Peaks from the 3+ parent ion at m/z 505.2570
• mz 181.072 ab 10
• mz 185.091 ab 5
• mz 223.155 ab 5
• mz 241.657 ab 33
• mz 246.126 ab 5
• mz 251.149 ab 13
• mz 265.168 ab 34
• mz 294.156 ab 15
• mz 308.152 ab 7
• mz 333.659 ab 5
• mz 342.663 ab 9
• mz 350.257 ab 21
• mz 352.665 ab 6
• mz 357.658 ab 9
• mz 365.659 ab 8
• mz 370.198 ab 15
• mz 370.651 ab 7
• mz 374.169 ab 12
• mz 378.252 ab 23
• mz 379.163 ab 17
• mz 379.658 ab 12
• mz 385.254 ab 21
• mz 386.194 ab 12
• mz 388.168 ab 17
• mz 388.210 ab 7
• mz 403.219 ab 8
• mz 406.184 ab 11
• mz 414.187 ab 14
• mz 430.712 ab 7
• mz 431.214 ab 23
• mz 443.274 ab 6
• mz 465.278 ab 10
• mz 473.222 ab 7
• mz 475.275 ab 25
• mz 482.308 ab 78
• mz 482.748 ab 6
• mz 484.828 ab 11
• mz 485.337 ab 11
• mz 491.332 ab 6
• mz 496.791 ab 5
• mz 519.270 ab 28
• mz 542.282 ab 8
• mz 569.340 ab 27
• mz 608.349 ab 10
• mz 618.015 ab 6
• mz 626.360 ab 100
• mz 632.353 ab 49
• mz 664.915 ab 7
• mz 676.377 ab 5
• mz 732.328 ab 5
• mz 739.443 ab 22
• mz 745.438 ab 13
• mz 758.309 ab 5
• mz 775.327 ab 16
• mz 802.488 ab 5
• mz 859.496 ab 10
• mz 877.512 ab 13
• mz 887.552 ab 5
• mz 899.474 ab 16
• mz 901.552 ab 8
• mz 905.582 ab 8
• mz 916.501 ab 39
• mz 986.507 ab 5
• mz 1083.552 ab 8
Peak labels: 626.360 is y6 | 482.308 is y4 | 241.657 is y4^2 | 569.340 is y5 | 431.214 is b3 | 739.443 is y7 | 385.254 is y3 | 379.163 is b6-18^2 | 388.168 is b6^2 | 775.327 is b6 | 899.474 is y8 | 294.156 is b2 | 251.149 is internal-LH | 608.349 is y6-18 | 181.072 is b1 | 465.278 is y4-17 | 1083.552 is y10 | 542.282 is y10^2 | 403.219 is a3 | 473.222 is b8^2 | 308.152 is b5^2 | 223.155 is internal-LH-28 | 986.507 is y9 | 185.091 is internal-PS
Matches:
* (+43.01)-HLHPSC(+57.02)LGSPPLR (confidence 90%)
Mods: carbamylation on the N-terminus and carbamidomethylation on C6
Formula: C65H104N22O18S
Monoisotopic mass: 1512.7620 Da
Intensity explained: 49%
Bond coverage: 10 of 12
Measured neutral mass: 1512.749 Da
Order not shown by the fragments: P11-R13

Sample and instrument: Organism of origin: Homo sapiens. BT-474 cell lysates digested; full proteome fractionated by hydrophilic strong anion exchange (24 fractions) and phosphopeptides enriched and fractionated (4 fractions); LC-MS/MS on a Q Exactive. Conditions of this sample: strain: BT-474; material: cultured breast cancer cells; extract: full proteome, hydrophilic strong anion exchange fractionation; fraction: 1. Protease for the digest: trypsin. Fragmented using HCD.